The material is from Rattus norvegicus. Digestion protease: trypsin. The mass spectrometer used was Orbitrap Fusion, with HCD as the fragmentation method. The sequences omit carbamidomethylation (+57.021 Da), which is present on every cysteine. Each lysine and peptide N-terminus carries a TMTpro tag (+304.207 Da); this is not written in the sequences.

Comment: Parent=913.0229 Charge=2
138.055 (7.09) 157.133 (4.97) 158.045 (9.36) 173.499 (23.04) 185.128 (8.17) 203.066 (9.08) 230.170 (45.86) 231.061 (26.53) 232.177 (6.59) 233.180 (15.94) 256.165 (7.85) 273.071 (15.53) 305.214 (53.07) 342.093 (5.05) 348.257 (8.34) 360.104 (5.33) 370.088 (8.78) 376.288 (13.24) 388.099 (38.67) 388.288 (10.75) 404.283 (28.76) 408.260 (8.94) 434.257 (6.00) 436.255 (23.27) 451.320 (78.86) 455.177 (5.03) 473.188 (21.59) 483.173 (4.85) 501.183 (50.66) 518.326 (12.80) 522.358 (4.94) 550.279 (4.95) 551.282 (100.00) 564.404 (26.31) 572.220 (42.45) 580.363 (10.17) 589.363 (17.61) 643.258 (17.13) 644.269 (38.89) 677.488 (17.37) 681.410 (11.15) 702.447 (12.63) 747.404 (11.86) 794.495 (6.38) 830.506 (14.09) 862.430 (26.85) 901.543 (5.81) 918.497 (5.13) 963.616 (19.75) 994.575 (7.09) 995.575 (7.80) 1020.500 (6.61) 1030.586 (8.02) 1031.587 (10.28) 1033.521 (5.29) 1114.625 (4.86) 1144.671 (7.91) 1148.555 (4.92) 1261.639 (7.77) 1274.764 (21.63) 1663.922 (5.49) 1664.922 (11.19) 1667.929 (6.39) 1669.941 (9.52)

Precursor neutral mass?
It comes to 1824.031 Da, via (m/z − 1.00728) × 2.

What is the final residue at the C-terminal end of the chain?
Lysine, written K.

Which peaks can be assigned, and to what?
451.320 -> y1 +K; 564.404 -> y2 +L; 677.488 -> y3 +L; 963.616 -> y6 +GTQ; 589.363 -> y8²⁺ +VD; 1274.764 -> y9 +P; 436.255 -> b1 +M; 551.282 -> b2 +D; 747.404 -> b4 +PV; 862.430 -> b5 +D; 1020.500 -> b7 +GT; 1148.555 -> b8 +Q; 1261.639 -> b9 +L; 408.260 -> a1; 305.214 -> cleaved tag

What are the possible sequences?
MDPVDGTQLLK
Reliability: very high, 99%
Apparently also in the isolation window: VNALQAELTEK (2+), giving 518.326 -> b2; 580.363 -> y2; 681.410 -> y3; 702.447 -> b4; 794.495 -> y4; 830.506 -> b5; 901.543 -> b6; 994.575 -> y6; 1030.586 -> b7